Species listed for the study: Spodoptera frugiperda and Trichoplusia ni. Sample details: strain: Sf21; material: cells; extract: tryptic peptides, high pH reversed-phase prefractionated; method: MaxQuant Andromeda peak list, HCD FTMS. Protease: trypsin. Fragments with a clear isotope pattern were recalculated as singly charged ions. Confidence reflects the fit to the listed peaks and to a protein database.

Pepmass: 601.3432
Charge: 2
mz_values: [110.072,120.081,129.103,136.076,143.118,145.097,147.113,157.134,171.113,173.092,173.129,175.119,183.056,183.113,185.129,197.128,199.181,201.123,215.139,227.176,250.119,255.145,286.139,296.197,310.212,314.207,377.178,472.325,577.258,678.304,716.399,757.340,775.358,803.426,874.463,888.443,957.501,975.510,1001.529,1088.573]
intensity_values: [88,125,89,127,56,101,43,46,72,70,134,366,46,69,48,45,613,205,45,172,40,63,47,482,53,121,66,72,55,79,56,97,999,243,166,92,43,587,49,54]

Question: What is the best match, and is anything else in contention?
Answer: LITASDELALR
Conf.: firm, 99%

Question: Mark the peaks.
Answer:
y1 175.119
a2 199.181
b2 227.176
b3-H2O 310.212
y4 472.325
y6 716.399
y7 803.426
y8 874.463
y9-H2O 957.501
y9 975.510

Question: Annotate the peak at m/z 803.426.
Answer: For m/z 803.426, the assignment is y7: the last 7 residues (SDELALR), charge 1+.

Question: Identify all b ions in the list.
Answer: b2.

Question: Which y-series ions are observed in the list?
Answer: y1, y4, y6, y7, y8 and y9.